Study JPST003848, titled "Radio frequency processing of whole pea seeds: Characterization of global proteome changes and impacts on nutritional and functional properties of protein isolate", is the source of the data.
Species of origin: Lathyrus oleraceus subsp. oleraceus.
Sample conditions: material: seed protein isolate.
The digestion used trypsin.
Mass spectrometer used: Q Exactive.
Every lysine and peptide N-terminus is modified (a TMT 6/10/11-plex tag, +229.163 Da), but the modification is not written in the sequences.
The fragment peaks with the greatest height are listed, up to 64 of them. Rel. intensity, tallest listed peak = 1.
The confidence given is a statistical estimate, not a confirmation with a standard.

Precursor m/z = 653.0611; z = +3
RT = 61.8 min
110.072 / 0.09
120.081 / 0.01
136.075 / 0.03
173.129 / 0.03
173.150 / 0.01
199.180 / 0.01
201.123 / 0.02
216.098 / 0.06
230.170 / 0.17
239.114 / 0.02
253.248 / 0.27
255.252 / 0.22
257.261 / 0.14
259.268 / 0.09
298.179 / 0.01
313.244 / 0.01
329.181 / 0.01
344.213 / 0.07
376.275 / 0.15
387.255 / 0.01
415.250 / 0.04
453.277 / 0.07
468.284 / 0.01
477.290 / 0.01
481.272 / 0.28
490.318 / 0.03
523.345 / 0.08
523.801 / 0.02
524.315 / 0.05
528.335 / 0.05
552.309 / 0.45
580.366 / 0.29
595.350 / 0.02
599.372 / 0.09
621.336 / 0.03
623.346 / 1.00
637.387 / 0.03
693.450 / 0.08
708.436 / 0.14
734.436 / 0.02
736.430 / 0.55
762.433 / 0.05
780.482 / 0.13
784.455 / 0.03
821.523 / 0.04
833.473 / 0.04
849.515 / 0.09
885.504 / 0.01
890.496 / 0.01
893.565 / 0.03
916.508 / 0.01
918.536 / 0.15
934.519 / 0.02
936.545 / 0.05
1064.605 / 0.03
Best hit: NHAALISQLSLGFK
Assignment confidence: very strong
Chemical formula: C84[13C]8H151N21[15N]2O23
Theoretical neutral mass: 1956.1562 Da
Precursor error: +2.7 ppm
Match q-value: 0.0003
Source protein: Dienelactone hydrolase domain-containing protein (KIW84_075466, A0A9D4VWR4)
Location: 80-93
Protein's organism: Pisum sativum
Observed mass: 1956.161 Da
Order taken from the database: none
Assignments:
110.072 / 0.09 <Imm-H>
120.081 / 0.01 <Imm-F>
136.075 / 0.03 <unassigned>
173.129 / 0.03 <int IS-CO>
173.150 / 0.01 <unassigned>
199.180 / 0.01 <unassigned>
201.123 / 0.02 <int IS>
216.098 / 0.06 <int SQ>
230.170 / 0.17 <whole tag>
239.114 / 0.02 <unassigned>
253.248 / 0.27 <unassigned>
255.252 / 0.22 <unassigned>
257.261 / 0.14 <unassigned>
259.268 / 0.09 <unassigned>
298.179 / 0.01 <unassigned>
313.244 / 0.01 <unassigned>
329.181 / 0.01 <int ISQ>
344.213 / 0.07 <b_1>
376.275 / 0.15 <y_1>
387.255 / 0.01 <unassigned>
415.250 / 0.04 <unassigned>
453.277 / 0.07 <a_2>
468.284 / 0.01 <unassigned>
477.290 / 0.01 <unassigned>
481.272 / 0.28 <b_2>
490.318 / 0.03 <unassigned>
523.345 / 0.08 <y_2>
523.801 / 0.02 <b_8-H2O²⁺>
524.315 / 0.05 <a_3>
528.335 / 0.05 <unassigned>
552.309 / 0.45 <b_3>
580.366 / 0.29 <y_3>
595.350 / 0.02 <a_4>
599.372 / 0.09 <unassigned>
621.336 / 0.03 <unassigned>
623.346 / 1.00 <b_4>
637.387 / 0.03 <unassigned>
693.450 / 0.08 <y_4>
708.436 / 0.14 <a_5>
734.436 / 0.02 <unassigned>
736.430 / 0.55 <b_5>
762.433 / 0.05 <unassigned>
780.482 / 0.13 <y_5>
784.455 / 0.03 <unassigned>
821.523 / 0.04 <a_6>
833.473 / 0.04 <unassigned>
849.515 / 0.09 <b_6>
885.504 / 0.01 <unassigned>
890.496 / 0.01 <unassigned>
893.565 / 0.03 <y_6>
916.508 / 0.01 <unassigned>
918.536 / 0.15 <b_7-H2O>
934.519 / 0.02 <unassigned>
936.545 / 0.05 <b_7>
1064.605 / 0.03 <b_8>
Probably co-isolated: NALAYATHTFFNK, charge 3, m/z 652.70; its peaks: 415.25 = b_2, 490.32 = y_2, 528.34 = b_3, 599.37 = b_4, 637.39 = y_3, 762.43 = b_5, 784.46 = y_4, 833.47 = b_6, 885.50 = y_5, 934.52 = b_7